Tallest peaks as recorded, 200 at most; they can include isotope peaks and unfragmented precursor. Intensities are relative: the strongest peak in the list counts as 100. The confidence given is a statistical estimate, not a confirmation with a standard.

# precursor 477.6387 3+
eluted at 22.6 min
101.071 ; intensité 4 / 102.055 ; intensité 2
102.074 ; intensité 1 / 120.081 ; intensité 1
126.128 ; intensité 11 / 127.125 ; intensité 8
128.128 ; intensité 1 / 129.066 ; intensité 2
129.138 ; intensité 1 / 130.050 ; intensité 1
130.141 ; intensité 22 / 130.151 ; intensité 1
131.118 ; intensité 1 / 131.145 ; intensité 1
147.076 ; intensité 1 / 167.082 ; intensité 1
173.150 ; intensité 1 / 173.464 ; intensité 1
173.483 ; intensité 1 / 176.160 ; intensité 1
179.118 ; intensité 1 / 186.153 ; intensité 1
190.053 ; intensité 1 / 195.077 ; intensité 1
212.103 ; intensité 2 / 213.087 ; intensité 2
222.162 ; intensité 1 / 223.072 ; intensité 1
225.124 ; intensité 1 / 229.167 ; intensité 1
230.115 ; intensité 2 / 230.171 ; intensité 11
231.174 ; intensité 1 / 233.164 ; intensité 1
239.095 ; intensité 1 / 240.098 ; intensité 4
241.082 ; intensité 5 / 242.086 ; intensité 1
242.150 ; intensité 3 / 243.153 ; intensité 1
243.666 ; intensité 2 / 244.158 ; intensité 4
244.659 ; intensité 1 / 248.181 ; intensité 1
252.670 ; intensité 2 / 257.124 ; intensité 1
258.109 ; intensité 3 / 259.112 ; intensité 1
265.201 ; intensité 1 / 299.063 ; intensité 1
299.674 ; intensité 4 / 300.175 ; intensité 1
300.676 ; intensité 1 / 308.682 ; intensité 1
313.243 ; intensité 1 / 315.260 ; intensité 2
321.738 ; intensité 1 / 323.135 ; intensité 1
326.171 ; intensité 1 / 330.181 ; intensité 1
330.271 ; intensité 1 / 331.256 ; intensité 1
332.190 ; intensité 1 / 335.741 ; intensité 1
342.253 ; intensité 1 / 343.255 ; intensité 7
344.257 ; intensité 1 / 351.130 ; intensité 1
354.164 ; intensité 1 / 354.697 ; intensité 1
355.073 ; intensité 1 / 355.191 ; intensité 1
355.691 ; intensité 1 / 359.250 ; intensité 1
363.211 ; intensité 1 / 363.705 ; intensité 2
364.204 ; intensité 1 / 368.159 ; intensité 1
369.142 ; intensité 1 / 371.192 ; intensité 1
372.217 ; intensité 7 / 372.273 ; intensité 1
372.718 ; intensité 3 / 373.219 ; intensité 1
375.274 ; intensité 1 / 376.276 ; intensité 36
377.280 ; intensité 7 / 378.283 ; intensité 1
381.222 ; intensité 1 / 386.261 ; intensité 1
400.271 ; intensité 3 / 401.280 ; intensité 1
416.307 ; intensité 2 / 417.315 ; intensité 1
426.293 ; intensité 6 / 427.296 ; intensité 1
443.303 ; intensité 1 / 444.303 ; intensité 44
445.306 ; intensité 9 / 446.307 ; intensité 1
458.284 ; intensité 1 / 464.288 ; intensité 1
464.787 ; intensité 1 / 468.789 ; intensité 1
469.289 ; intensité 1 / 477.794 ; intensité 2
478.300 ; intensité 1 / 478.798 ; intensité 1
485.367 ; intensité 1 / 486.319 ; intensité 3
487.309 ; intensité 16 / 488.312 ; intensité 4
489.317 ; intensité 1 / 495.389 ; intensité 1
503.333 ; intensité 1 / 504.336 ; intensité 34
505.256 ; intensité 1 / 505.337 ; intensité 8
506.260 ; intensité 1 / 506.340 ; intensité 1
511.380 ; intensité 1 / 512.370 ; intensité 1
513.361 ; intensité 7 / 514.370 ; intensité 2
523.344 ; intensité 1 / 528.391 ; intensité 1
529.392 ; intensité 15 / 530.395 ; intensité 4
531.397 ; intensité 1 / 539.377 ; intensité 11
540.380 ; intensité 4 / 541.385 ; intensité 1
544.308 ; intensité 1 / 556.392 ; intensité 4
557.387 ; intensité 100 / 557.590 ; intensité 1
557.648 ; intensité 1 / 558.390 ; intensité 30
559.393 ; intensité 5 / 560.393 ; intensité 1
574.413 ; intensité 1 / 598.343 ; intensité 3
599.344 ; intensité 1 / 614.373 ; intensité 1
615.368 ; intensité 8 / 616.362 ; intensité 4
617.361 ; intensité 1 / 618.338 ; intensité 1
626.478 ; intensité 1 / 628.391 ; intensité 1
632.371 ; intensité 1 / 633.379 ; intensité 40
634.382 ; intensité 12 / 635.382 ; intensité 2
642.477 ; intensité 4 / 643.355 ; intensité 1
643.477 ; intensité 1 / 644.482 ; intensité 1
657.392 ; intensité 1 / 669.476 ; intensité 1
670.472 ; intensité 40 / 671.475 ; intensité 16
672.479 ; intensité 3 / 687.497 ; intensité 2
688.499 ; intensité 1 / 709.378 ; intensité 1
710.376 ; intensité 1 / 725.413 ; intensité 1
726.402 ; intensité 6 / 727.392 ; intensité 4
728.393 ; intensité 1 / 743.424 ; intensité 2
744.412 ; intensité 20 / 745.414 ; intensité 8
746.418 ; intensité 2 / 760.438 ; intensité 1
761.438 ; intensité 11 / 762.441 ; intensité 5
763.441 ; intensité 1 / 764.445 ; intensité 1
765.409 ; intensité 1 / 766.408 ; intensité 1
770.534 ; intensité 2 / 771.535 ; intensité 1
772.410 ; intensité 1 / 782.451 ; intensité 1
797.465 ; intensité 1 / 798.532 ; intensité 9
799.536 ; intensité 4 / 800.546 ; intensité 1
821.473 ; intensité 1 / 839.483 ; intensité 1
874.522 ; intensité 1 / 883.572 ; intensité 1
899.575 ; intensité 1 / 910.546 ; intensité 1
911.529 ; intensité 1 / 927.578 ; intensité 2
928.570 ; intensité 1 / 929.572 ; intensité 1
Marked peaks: y1 +K(+229.16) = 376.276 | y2 +Q = 504.336 | y2 2+ = 252.670 | y3 +E = 633.379 | y4 +Q = 761.438 | y4 2+ = 381.222 | y5 +I = 874.522 | b1 +(+229.16)-L = 343.255 | b2 +T = 444.303 | b3 +I = 557.387 | b4 +I = 670.472 | b5 +Q = 798.532 | b6 +E = 927.578 | y1-NH3 = 359.250 | y2-NH3 = 487.309 | y2-NH3 2+ = 244.158 | y3-H2O = 615.368 | y3-NH3 2+ = 308.682 | y4-H2O = 743.424 | y4-NH3 = 744.412 | y4-H2O 2+ = 372.217 | b2-H2O = 426.293 | b3-H2O = 539.377 | b6-NH3 = 910.546 | a1 = 315.260 | a2 = 416.307 | a3 = 529.392 | a4 = 642.477 | a5 = 770.534 | a6 = 899.575 | int. QE-CO = 230.115 | int. QE-H2O = 240.098 | int. IQ = 242.150 | int. QE = 258.109 | int. IQE = 371.192 | Q immonium = 101.071 | E immonium = 102.055 | tag ion = 230.171 | reporter ion = 126.128 | reporter ion = 127.125 | reporter ion = 128.128 | reporter ion = 129.138 | reporter ion = 130.141 | reporter ion = 131.145 | Q immonium isotope = 102.074 | tag ion isotope = 231.174 | int. IQ isotope = 243.153 | y2-NH3 2+ isotope = 244.659 | int. QE isotope = 259.112 | b1 isotope = 344.257 | y4-H2O 2+ isotope = 372.718 | y4-H2O 2+ 2nd isotope = 373.219 | y1 isotope = 377.280 | y1 2nd isotope = 378.283 | b2-H2O isotope = 427.296 | b2 isotope = 445.306 | b2 2nd isotope = 446.307 | y2-NH3 isotope = 488.312 | y2-NH3 2nd isotope = 489.317 | y2 isotope = 505.337 | y2 2nd isotope = 506.340 | a3 isotope = 530.395 | a3 2nd isotope = 531.397 | b3-H2O isotope = 540.380 | b3-H2O 2nd isotope = 541.385 | b3 isotope = 558.390 | b3 2nd isotope = 559.393 | b3 3rd isotope = 560.393 | y3 isotope = 634.382 | y3 2nd isotope = 635.382 | a4 isotope = 643.477 | a4 2nd isotope = 644.482 | b4 isotope = 671.475 | b4 2nd isotope = 672.479 | y4-NH3 isotope = 745.414 | y4-NH3 2nd isotope = 746.418 | y4 isotope = 762.441 | y4 2nd isotope = 763.441 | y4 3rd isotope = 764.445 | a5 isotope = 771.535 | b5 isotope = 799.536 | b5 2nd isotope = 800.546
Suggested sequence: (+229.16)-LTIIQEQK(+229.16), 99%
Modified residues: a TMT 6/10/11-plex tag on the N-terminus and a TMT 6/10/11-plex tag on K8; Formula: C59[13C]8H117N13[15N]2O18; Monoisotopic mass: 1429.8910 Da; Explained intensity: 85%; Protein's organism: Chlamydomonas reinhardtii; Precursor neutral mass: 1429.894 Da; Stretches of unproven order: none

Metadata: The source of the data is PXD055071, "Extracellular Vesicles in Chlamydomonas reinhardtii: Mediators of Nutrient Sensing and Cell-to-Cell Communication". The sample was sourced from Chlamydomonas reinhardtii. The sample: material: extracellular vesicles from culture medium. Digestion: trypsin. Mass spectrometer Orbitrap Fusion, fragmentation HCD.